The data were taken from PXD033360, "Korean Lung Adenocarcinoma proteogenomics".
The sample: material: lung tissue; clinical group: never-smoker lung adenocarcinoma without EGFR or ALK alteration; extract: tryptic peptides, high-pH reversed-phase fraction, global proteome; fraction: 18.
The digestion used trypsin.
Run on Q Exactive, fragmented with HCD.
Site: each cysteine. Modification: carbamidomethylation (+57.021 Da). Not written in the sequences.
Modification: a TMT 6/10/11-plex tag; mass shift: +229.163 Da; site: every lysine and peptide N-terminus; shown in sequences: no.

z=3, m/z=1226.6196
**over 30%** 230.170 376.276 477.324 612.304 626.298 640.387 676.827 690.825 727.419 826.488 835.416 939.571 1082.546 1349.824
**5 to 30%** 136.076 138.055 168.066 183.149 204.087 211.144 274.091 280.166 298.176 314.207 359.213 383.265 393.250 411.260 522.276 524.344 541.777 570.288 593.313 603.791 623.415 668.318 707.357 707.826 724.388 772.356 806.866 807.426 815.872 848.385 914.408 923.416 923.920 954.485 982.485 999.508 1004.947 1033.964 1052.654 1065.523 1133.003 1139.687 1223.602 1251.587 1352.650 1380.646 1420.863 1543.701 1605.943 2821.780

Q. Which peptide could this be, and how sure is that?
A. EYANQFM(+15.99)WEYSTNYGQAPLSLLVSYTK (confidence 0.90)

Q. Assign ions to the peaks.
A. 727.419: y4, 826.488: y5, 1349.824: y10, 835.416: b5, 939.571: y6, 477.324: y2, 640.387: y3, 376.276: y1, 230.170: tag ion, 1139.687: y8, 707.357: b4, 982.485: b6, 298.176: int(PLS), 593.313: b3, 1380.646: b9-CH4SO, 359.213: b1, 280.166: int(PLS-H2O), 522.276: b2, 1052.654: y7, 411.260: int(PLSL), 183.149: int(PL-CO), 1420.863: y11, 211.144: int(PL), 524.344: int(PLSLL), 1543.701: b10-CH4SO, 807.426: a5, 136.076: immonium Y, 954.485: a6, 623.415: int(PLSLLV), 1605.943: y13, 314.207: int(LSL), 1065.523: b7-CH4SO

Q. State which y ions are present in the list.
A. y1, y2, y3, y4, y5, y6, y7, y8, y10, y11 and y13.